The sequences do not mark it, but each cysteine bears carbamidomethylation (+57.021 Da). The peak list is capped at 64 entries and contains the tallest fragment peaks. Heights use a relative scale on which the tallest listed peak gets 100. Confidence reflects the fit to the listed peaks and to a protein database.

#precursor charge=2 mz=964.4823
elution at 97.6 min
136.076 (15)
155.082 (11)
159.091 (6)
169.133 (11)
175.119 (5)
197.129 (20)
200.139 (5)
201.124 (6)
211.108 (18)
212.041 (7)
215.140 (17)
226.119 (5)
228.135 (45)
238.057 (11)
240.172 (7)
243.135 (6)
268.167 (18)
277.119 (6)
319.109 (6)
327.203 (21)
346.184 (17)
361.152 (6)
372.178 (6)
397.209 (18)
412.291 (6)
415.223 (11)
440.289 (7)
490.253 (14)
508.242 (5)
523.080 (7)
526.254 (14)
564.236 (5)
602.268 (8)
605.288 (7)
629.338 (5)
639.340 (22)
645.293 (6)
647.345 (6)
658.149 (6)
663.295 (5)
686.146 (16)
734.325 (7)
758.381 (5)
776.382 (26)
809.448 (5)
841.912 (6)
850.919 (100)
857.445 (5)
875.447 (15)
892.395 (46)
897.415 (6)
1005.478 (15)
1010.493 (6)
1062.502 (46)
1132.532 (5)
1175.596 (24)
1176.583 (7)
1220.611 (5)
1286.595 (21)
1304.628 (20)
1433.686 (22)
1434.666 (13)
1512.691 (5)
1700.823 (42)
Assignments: y1 = 175.119; y4 = 346.184; y6 = 605.288; y7 = 734.325; y9 = 892.395; y10 = 1005.478; y11 = 1062.502; y12 = 1175.596; y13 = 1304.628; y17 = 1700.823; y17 2+ = 850.919; b2 = 228.135; y17-H2O 2+ = 841.912; b2-NH3 = 211.108; a2 = 200.139; int(PG) = 155.082; int(IE-CO) = 215.140; int(QP) = 226.119; int(IE) = 243.135; int(PGI) = 268.167; int(IEE) = 372.178; int(PGIE) = 397.209; int(PGIEE) = 526.254; int(PGIEEL) = 639.340
Best hit: VQPGIEELGLGTECVGGGR, 0.90
Molecular formula: C80H134N24O29S | Calculated monoisotopic mass: 1926.9469 Da | Precursor error: +1.6 ppm | Cleavages seen: 10 of 18 | Species: Nematostella vectensis | Order taken from the database: V1-Q2, P3-E6, G11-T12, C14-V15

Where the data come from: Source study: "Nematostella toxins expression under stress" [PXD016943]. organism=Nematostella vectensis. The study asks how abiotic stress affects venom (toxin) production in the sea anemone Nematostella vectensis from populations along a latitudinal cline. For proteomics, female polyps from a Massachusetts and a North Carolina population were exposed to a combined stress (heat, salinity, UV) or kept at control conditions, and their proteomes were compared by label-free quantification, with control and stress samples run in pairs and technical triplicates. Sample details: material: whole polyps (3 females pooled); strain: North Carolina population; treatment: control (20 °C, normal conditions). The protein sample was treated with trypsin for digestion. Run on Q Exactive, fragmented with HCD.